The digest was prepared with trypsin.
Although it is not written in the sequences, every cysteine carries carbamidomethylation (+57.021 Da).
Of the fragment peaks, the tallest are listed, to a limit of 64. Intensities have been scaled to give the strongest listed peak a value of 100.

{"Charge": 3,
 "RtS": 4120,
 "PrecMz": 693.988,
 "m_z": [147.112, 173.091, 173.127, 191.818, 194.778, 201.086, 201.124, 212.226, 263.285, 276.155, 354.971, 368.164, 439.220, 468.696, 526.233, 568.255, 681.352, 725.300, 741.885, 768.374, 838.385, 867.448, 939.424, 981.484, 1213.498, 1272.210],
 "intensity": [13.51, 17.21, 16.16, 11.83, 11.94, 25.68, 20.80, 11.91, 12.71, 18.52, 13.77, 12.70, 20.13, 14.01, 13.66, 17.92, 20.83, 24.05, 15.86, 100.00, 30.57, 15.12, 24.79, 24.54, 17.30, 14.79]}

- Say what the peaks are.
  147.112 (y1 +K) | 276.155 (y2 +E) | 439.220 (y3 +Y) | 568.255 (y4 +E) | 768.374 (y6 +SL) | 867.448 (y7 +V) | 981.484 (y8 +N) | 201.086 (b2 +AE) | 725.300 (b6) | 838.385 (b7 +L) | 939.424 (b8 +T) | 1213.498 (b10 +CN) | 173.091 (a2) | 173.127 (internal SL-CO) | 201.124 (internal SL)

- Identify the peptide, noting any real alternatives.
  AENCHILTCNVSLEYEK
Reliability: high
Next best: none in contention